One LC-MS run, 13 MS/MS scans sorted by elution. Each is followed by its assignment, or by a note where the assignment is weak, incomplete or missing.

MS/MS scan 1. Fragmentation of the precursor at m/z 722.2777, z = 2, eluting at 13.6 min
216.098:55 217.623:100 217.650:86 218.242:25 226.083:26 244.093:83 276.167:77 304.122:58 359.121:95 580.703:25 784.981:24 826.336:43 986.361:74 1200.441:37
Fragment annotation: y2 at 276.167, y7 at 826.336, y8 at 986.361, b2 at 244.093, b3 at 359.121, b2-18 at 226.083, a2 at 216.098
Leading candidate: NEDVC[Carbamidomethyl]SC[Carbamidomethyl]STDTR
Posterior probability: 0.90
Formula: C52H86N18O26S2 | Error: +0.4 ppm | Explained intensity: 56% | Backbone bonds with an ion: 5 of 11 | Stretches of unproven order: N1-E2, S6-D10, T11-R12

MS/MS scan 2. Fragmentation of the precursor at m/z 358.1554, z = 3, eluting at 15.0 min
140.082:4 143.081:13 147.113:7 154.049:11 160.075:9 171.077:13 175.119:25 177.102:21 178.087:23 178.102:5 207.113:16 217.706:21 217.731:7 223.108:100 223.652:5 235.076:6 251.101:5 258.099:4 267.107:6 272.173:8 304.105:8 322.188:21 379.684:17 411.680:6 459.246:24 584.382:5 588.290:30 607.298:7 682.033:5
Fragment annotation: y1 at 175.119, y2 at 322.188, y3 at 459.246, y4 at 588.290, y6^2+ at 411.680, b2 at 251.101, y6-64^2+ at 379.684, a2 at 223.108, internal SM[Oxidation] at 235.076, internal EH at 267.107
Leading candidate: SYSM[Oxidation]EHFR
Posterior probability: 0.99
Formula: C46H65N13O15S | Error: -0.0 ppm | Explained intensity: 55% | Backbone bonds with an ion: 5 of 7 | Stretches of unproven order: S1-Y2, S3-M4

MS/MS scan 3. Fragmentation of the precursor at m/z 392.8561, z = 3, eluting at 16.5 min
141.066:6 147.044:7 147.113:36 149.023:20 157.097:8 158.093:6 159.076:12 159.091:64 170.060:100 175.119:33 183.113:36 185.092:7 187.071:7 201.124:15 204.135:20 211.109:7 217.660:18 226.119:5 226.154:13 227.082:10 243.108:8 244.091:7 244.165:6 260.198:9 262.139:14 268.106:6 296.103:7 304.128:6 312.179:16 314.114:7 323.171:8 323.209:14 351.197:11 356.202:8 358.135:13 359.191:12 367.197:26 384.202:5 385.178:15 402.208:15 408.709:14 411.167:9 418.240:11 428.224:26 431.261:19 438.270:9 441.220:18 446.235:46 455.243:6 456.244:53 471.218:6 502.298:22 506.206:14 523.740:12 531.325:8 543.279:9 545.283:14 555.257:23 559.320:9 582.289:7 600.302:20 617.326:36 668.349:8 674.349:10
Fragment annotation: y1 at 147.113, y2 at 262.139, y4 at 506.206, b6-17^2+ at 385.178, imm. W at 159.091
Leading candidate: WNELKDEDK
Posterior probability: 0.90
Formula: C51H77N13O19 | Error: +0.5 ppm | Explained intensity: 14% | Backbone bonds with an ion: 3 of 8 | Stretches of unproven order: W1-K5, D6-E7

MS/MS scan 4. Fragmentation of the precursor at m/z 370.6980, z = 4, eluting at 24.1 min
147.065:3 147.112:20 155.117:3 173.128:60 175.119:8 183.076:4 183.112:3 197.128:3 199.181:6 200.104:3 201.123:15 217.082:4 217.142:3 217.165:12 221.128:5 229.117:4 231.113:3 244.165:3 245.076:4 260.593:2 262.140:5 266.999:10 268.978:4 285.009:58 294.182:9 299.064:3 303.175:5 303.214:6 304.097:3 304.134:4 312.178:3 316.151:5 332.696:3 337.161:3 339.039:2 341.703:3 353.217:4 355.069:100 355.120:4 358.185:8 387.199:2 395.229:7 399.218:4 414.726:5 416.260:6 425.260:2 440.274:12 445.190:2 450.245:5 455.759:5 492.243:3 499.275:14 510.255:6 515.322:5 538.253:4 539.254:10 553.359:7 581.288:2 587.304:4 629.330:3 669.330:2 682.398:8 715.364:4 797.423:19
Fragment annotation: y1 at 147.112, y2 at 294.182, y3 at 395.229, y4 at 510.255, y5 at 581.288, b2 at 200.104, b3 at 337.161, b4 at 450.245, b5 at 587.304, b6 at 715.364, b6^2+ at 358.185, b7^2+ at 414.726, y4-18 at 492.243, b2-17 at 183.076
Leading candidate: AQHLHQLAADTFK
Posterior probability: 0.99
Formula: C66H102N20O19 | Error: -0.1 ppm | Explained intensity: 15% | Backbone bonds with an ion: 11 of 12 | Stretches of unproven order: A1-Q2
Probably mixed in: LSLDELHRK [z=3] - b2 at 201.123, y2 at 303.214, y3 at 440.274, y4 at 553.359, y5 at 682.398, y6 at 797.423

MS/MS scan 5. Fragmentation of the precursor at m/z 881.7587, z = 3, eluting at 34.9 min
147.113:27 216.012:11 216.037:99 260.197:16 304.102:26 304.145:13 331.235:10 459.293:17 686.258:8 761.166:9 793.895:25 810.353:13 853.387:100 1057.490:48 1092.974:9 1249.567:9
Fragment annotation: y1 at 147.113, y2 at 260.197, y3 at 331.235, y4 at 459.293, y13^2+ at 793.895, b10 at 1057.490
Leading candidate: RVPSQGSTEDDRQDENQIEQALK
Posterior probability: 0.60
Other contenders: something else (0.40)

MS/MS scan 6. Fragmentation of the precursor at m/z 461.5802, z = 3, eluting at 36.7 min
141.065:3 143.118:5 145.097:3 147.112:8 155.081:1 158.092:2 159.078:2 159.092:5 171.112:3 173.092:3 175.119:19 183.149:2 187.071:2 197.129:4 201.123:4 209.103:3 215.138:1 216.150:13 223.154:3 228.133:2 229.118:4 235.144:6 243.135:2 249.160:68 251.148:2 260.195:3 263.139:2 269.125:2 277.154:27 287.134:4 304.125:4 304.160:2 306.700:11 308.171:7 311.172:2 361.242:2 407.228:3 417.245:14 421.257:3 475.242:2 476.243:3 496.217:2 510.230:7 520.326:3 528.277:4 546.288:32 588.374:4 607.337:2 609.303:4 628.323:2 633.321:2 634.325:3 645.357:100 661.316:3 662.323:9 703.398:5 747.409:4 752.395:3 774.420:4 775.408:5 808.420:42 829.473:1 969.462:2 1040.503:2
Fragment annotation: y1 at 147.112, y2 at 260.195, y3 at 361.242, y6 at 588.374, y7 at 703.398, b2 at 251.148, b5 at 510.230, b6 at 609.303, b7-18 at 662.323, a2 at 223.154
Leading candidate: HISDGVADGGLTLK
Posterior probability: 0.90
Formula: C59H99N17O21 | Error: -1.0 ppm | Explained intensity: 10% | Backbone bonds with an ion: 8 of 13 | Stretches of unproven order: H1-I2, S3-G5, G9-L11

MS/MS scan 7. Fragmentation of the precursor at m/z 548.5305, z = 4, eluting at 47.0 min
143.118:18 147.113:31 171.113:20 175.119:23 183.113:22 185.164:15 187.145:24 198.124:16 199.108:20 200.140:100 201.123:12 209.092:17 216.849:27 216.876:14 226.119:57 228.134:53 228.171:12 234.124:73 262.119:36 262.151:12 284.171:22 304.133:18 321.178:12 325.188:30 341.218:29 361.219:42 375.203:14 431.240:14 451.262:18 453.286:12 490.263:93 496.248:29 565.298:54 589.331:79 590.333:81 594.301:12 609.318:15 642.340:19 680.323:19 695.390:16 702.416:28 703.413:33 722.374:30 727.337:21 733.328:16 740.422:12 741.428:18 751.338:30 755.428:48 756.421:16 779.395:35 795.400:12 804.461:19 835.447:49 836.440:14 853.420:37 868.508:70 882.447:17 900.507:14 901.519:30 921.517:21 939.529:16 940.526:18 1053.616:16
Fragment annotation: y1 at 147.113, y2 at 284.171, y4 at 496.248, y7 at 795.400, y8 at 882.447, b2 at 171.113, b7 at 695.390, a2 at 143.118
Leading candidate: AVRVPGDEDGVTISGLEPDHK
Posterior probability: 0.90
Formula: C93H151N27O34 | Error: +0.6 ppm | Explained intensity: 9% | Backbone bonds with an ion: 7 of 20 | Stretches of unproven order: A1-V2, R3-D7, E8-I13, G15-E17, P18-D19
Probably mixed in: KVPQVSTPTLVEVSR [z=3] - y1 at 175.119, b2 at 228.171, y2 at 262.151, y3 at 361.219, b4 at 453.286, y4 at 490.263, y5 at 589.331, y6 at 702.416

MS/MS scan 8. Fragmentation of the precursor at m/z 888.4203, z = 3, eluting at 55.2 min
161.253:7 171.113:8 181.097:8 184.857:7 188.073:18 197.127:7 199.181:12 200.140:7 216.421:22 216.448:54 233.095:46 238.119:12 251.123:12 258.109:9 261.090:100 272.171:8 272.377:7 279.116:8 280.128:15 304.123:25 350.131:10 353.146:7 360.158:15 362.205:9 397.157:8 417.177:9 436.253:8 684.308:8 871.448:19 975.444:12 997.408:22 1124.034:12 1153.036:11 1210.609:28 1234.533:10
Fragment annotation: y4 at 362.205, y8 at 871.448, y11 at 1210.609, y18^2+ at 975.444, y21^2+ at 1124.034, b2 at 261.090, b3 at 360.158, b4 at 417.177, a2 at 233.095, internal LG at 171.113
Leading candidate: MEVGPTVVGDEHSDPELMQHLGASK
Posterior probability: 0.90
Formula: C112H179N31O40S2 | Error: +0.9 ppm | Explained intensity: 45% | Backbone bonds with an ion: 7 of 24 | Stretches of unproven order: M1-E2, P5-V7, V8-D14, P15-L17, M18-L21, G22-K25

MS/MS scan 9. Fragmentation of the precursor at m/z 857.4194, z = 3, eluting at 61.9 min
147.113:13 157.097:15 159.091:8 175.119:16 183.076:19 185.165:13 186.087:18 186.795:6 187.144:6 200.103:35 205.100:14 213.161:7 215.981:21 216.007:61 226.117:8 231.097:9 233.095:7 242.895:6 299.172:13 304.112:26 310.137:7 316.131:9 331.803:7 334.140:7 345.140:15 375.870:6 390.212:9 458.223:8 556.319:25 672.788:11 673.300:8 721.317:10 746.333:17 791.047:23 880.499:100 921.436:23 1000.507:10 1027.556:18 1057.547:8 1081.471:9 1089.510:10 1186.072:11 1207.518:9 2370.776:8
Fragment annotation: y1 at 175.119, y6 at 556.319, y9 at 880.499, y23^2+ at 1186.072, y23^3+ at 791.047, b2 at 200.103, b2-17 at 183.076, internal GGA at 186.087, internal PPD at 310.137, internal PPDYTF at 721.317
Leading candidate: AQPPDYTFPSGSSAHFPQVPGGAVR
Posterior probability: 0.60
Other contenders: something else (0.40)

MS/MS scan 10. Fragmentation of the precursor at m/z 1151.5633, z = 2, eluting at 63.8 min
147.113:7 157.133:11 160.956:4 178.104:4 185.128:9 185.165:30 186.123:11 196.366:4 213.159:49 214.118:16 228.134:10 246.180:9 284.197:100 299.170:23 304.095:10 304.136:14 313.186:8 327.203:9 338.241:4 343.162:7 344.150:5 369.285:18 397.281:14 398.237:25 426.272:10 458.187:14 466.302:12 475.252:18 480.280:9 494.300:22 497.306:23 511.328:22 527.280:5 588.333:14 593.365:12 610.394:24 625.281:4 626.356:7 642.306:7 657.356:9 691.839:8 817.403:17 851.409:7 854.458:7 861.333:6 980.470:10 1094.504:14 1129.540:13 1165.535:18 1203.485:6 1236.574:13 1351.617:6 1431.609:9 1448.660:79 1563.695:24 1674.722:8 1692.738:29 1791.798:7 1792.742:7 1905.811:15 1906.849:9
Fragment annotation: y1 at 147.113, y2 at 246.180, y4 at 475.252, y5 at 588.333, y7 at 817.403, y8 at 980.470, y9 at 1094.504, y10 at 1165.535, y11 at 1236.574, y12 at 1351.617, y13 at 1448.660, y14 at 1563.695, y15 at 1692.738, y16 at 1791.798, y17 at 1905.811, b2 at 213.159, b3 at 284.197, b4 at 397.281, b5 at 511.328, b6 at 610.394, b8 at 854.458, y15-18 at 1674.722, b5-17 at 494.300, b6-17 at 593.365, a2 at 185.165, a4 at 369.285, internal IA-28 at 157.133, internal IA at 185.128, internal NV-28 at 186.123, internal NV at 214.118, internal IN at 228.134, internal AIN at 299.170, internal INV at 327.203, internal NVE at 343.162, internal AINV at 398.237, internal NVED at 458.187
Leading candidate: VIAINVEDPDAANYNDINDVK
Posterior probability: 0.99
Formula: C99H156N26O37 | Error: -0.2 ppm | Explained intensity: 78% | Backbone bonds with an ion: 17 of 20 | Stretches of unproven order: V1-I2, N15-D16, N18-D19

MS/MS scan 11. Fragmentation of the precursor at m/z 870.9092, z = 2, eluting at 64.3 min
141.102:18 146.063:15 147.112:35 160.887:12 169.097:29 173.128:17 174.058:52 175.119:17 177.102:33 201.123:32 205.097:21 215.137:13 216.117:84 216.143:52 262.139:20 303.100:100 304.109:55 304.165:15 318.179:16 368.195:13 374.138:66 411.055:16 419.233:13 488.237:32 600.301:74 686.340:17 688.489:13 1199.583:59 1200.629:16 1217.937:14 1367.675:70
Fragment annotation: y1 at 175.119, y11 at 1199.583, y11^2+ at 600.301, y13 at 1367.675, b1 at 174.058, b2 at 303.100, b3 at 374.138, a1 at 146.063, internal AP-28 at 141.102, internal AP at 169.097
Leading candidate: [Acetyl]-MEAPAPPSELVSEEGR
Posterior probability: 0.90
Formula: C73H117N19O28S | Error: +0.1 ppm | Explained intensity: 48% | Backbone bonds with an ion: 5 of 15 | Stretches of unproven order: P4-A5, P6-G15

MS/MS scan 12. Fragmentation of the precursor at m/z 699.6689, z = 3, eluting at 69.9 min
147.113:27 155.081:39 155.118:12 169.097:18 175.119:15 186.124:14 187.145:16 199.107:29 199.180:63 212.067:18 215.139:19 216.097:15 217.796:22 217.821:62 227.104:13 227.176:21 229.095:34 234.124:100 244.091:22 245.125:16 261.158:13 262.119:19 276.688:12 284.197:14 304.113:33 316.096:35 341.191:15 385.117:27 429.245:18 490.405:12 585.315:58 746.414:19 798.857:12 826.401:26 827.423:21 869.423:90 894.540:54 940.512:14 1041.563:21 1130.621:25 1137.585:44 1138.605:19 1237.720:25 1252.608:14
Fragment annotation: y1 at 147.113, y3 at 341.191, y5 at 585.315, y8 at 940.512, y9 at 1041.563, b2 at 229.095, y2-18 at 186.124, b2-17 at 212.067
Leading candidate: NNEYGDTVYTIEIPFHGK
Posterior probability: 0.90
Formula: C95H137N23O31 | Error: -0.1 ppm | Explained intensity: 16% | Backbone bonds with an ion: 6 of 17 | Stretches of unproven order: E3-Y9, I11-I13, P14-F15, H16-G17

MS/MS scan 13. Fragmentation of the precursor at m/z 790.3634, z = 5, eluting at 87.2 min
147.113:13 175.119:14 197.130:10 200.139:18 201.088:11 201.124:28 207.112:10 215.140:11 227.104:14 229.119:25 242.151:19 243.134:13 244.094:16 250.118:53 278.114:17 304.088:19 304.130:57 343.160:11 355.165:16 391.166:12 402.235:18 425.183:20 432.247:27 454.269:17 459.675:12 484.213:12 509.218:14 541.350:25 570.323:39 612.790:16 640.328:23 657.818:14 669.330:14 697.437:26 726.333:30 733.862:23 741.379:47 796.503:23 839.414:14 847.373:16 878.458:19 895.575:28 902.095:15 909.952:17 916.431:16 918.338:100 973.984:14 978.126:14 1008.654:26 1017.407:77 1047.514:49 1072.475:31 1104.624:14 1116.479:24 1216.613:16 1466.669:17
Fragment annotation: y1 at 147.113, y4 at 432.247, y9 at 1072.475, y16^2+ at 909.952, b8 at 918.338, b8^2+ at 459.675, b9 at 1017.407, b9^2+ at 509.218, b10 at 1116.479, b2-17 at 227.104, internal VEN at 343.160
Leading candidate: KDDNNESDVVENLDEIYHTGTFVQIHEMQDLGDK
Posterior probability: 0.60
Other contenders: something else (0.40)

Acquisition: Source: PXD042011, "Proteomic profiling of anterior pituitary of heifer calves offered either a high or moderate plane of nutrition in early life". The material is from Bos taurus. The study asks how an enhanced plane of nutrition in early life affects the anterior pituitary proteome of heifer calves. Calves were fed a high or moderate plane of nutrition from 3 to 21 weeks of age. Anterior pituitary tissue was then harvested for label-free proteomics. Recorded for this sample: material: anterior pituitary; time: 21 weeks of age. Enzyme used for proteolysis: trypsin. Peptides were fragmented with HCD and the spectra were recorded on Q Exactive HF.